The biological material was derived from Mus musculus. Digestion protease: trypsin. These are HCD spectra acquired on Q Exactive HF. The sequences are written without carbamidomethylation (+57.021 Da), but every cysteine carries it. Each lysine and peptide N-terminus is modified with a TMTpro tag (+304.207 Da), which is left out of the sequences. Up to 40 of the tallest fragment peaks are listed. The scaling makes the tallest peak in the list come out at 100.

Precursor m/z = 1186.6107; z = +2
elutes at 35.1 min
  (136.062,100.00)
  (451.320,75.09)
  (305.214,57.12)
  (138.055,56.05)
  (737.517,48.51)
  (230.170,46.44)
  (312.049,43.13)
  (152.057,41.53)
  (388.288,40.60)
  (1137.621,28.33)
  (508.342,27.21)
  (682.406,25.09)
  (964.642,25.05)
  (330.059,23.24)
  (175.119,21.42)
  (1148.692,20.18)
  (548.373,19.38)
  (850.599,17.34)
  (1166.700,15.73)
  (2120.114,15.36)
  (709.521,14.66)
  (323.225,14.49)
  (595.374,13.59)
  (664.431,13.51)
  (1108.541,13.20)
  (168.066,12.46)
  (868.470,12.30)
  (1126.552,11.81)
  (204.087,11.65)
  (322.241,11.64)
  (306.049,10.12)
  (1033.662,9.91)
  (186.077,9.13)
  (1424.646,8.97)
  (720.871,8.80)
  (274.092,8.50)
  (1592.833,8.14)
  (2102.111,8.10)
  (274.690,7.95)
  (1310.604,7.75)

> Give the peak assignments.
y1 +K = 451.320; y2 +G = 508.342; y3 +S = 595.374; y4 +S = 682.406; y6 +GE = 868.470; y8 +EE = 1126.552; b1 +K = 737.517; b2 +L = 850.599; b3 +N = 964.642; y8-H2O = 1108.541; y10-H3PO4 = 1310.604; y11-H3PO4 = 1424.646; b4-H3PO4 = 1033.662; b5-H3PO4 = 1148.692; b9-H3PO4 = 1592.833; a1 = 709.521; prec-H3PO4^2 = 1137.621; whole tag = 305.214

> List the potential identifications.
KLNS(+79.97)DEEGESSGK
ID confidence: 0.99
Other contenders: -

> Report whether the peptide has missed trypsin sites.
1: after K1.

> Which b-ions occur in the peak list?
b1, b2 and b3.

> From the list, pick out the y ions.
y1, y2, y3, y4, y6 and y8.

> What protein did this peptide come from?
RNA polymerase-associated protein LEO1 (Leo1, Q5XJE5), residues 628 to 640.